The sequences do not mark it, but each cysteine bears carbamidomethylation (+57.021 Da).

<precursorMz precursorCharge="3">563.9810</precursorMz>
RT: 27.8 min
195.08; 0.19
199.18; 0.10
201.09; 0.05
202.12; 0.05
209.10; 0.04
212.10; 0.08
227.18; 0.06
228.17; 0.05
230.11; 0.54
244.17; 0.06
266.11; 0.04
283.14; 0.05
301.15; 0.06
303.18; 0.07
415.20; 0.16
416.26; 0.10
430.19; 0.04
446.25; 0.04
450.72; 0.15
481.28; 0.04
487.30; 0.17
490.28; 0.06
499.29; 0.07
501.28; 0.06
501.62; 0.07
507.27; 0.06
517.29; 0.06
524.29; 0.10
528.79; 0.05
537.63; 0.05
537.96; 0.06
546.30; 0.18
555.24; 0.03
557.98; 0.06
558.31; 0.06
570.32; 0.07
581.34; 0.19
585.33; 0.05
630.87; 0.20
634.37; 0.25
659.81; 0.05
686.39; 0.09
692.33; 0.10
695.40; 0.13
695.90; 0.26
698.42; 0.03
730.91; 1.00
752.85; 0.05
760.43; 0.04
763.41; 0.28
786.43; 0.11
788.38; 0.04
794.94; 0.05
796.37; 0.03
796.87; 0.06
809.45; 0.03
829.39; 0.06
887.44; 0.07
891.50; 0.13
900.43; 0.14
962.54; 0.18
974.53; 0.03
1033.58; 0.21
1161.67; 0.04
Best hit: TQAEVKAAKEFAIQR, very high
PTMs: none
Chemical formula: C74H124N22O23
Error: +0.1 ppm
Bond coverage: 13 of 14
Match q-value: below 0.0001
Taxon: Chaetomium thermophilum
Precursor neutral mass: 1688.921 Da
Order taken from the database: Q14-R15
Marked peaks: 201.09 -> internal-AE; 202.12 -> a2; 212.10 -> b2-H2O; 228.17 -> internal-VK; 230.11 -> b2; 283.14 -> b3-H2O; 301.15 -> b3; 303.18 -> y2; 416.26 -> y3; 430.19 -> b4; 446.25 -> y7^2; 487.30 -> y4; 517.29 -> y9^2; 528.79 -> b10^2; 557.98 -> precursor-H2O^3; 558.31 -> precursor-NH3^3; 581.34 -> y10^2; 630.87 -> y11^2; 634.37 -> y5; 686.39 -> y12-H2O^2; 695.40 -> y12^2; 730.91 -> y13^2; 763.41 -> y6; 786.43 -> y14-NH3^2; 794.94 -> y14^2; 891.50 -> y7; 962.54 -> y8; 1033.58 -> y9; 1161.67 -> y10

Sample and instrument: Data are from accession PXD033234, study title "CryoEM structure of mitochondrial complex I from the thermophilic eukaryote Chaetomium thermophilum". Sample organism: Thermochaetoides thermophila. Purified complex I reduced with TCEP, alkylated with IAA, digested on S-Trap, C18 desalted; nanoLC on 50 cm C18 column, 45 min gradient, Orbitrap Fusion Lumos data-dependent HCD. The protease here was trypsin. Tandem mass spectra were obtained on Orbitrap Fusion Lumos by means of HCD fragmentation.